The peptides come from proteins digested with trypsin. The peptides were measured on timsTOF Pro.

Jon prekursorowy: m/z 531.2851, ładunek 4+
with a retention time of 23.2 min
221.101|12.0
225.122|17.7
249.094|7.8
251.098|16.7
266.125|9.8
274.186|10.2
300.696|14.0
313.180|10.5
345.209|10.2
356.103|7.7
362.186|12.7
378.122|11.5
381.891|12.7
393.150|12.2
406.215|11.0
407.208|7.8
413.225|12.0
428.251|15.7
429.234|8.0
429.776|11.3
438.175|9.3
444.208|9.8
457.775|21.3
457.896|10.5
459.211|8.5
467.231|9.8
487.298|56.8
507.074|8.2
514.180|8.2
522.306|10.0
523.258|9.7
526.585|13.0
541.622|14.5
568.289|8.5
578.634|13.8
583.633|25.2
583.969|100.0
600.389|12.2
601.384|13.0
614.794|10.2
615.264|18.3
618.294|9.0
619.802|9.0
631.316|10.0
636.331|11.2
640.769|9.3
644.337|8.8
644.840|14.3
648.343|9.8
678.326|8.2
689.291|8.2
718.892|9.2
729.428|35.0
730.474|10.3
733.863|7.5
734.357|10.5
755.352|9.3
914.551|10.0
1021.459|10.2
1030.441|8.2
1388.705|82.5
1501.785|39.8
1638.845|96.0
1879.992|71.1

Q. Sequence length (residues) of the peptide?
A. 18 residues.

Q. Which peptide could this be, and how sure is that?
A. EIIQHITDEEGKELPSKR, probability 99%

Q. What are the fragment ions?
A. y4 (487.298) | y5 (600.389) | y5^2+ (300.696) | y6 (729.428) | y8 (914.551) | y8^2+ (457.775) | y9^2+ (522.306) | y11^2+ (644.337) | y12 (1388.705) | y13 (1501.785) | y14 (1638.845) | y16 (1879.992) | b2-18 (225.122) | b8-17^2+ (467.231) | int(QH) (266.125) | int(GKEL) (428.251) | int(EEGK) (444.208) | int(ITDE) (459.211)

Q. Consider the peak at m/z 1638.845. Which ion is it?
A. For m/z 1638.845, the assignment is y14: the last 14 residues (HITDEEGKELPSKR), charge 1+.

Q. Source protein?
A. 2-isopropylmalate synthase (leuA, Q57BV2), residues 428 to 445.

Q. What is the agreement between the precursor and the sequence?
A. The calculated m/z comes out at 531.2839, for an error of +2.2 ppm.